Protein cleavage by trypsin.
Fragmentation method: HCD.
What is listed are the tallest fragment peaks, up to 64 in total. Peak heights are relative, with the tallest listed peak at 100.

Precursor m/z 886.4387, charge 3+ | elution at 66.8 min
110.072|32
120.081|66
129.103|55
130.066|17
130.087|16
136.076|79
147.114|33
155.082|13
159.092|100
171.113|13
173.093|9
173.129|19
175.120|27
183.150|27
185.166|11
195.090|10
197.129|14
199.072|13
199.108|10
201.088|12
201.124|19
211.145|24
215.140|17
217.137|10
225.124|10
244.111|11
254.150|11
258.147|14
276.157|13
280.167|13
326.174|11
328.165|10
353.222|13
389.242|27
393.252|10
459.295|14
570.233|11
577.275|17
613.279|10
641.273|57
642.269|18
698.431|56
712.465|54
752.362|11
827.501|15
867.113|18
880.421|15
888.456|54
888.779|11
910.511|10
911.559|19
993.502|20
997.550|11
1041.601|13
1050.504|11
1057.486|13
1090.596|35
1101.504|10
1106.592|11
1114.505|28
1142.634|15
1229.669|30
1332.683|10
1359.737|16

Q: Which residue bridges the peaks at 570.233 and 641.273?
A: The spacing comes out at 71.040. That corresponds to alanine (A), residue mass 71.037.

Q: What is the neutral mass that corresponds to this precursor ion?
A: 2656.294 Da, obtained as 3 × (m/z − 1.00728).

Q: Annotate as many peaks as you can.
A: 147.114 -> y1, 276.157 -> y2, 389.242 -> y3, 712.465 -> y6, 827.501 -> y7, 1041.601 -> y9, 1142.634 -> y10, 1229.669 -> y11, 195.090 -> b2, 570.233 -> b5, 641.273 -> b6, 1057.486 -> b10, 1114.505 -> b11, 129.103 -> y1-H2O, 130.087 -> y1-NH3, 258.147 -> y2-H2O, 130.066 -> y2-NH3(2+), 577.275 -> b6-CH4SO, 1050.504 -> b11-CH4SO, 613.279 -> a6, 155.082 -> TA-H2O internal, 173.093 -> TA internal, 183.150 -> PL-CO internal, 211.145 -> PL internal, 244.111 -> GW internal, 326.174 -> DPL internal, 110.072 -> imm(H), 120.081 -> imm(F), 159.092 -> imm(W)

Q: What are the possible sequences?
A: GHDM[Oxidation]LAPFTAGWQSTDVDPLIIEK [99%]

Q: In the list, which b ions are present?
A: b2, b5, b6, b10 and b11.